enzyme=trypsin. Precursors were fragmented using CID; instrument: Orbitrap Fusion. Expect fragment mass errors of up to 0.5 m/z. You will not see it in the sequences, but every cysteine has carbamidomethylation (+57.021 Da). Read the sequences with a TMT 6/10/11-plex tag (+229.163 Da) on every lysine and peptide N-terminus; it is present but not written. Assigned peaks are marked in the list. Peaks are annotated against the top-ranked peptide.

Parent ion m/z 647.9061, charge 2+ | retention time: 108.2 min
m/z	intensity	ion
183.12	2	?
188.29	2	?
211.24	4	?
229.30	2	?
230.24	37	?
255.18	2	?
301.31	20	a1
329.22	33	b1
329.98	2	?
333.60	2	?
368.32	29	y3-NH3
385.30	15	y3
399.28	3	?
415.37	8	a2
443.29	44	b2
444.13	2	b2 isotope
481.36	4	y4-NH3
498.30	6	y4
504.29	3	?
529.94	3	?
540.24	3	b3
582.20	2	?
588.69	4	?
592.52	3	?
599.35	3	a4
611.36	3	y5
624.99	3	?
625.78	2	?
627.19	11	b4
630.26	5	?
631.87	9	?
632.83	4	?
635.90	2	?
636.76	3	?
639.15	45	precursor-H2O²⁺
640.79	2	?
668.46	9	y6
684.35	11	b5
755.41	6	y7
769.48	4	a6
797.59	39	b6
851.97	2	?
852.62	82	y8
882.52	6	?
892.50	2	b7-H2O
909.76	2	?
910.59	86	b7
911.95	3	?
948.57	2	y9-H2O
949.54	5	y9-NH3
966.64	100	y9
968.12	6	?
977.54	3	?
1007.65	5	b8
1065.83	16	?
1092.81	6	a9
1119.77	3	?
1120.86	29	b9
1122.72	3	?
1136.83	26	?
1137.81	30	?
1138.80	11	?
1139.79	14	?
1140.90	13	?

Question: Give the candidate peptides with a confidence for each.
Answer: VNPSGLLPIR, 99%

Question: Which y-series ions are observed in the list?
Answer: y3, y4, y5, y6, y7, y8 and y9.

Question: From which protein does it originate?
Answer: Dedicator of cytokinesis protein 7 (PAPYR_8543, A0ABQ8UAH6), residues 135 to 144.

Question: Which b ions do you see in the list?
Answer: b1, b2, b3, b4, b5, b6, b7, b8 and b9.

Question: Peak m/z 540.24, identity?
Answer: m/z 540.24 = b3; the first 3 residues (VNP), charge 1+.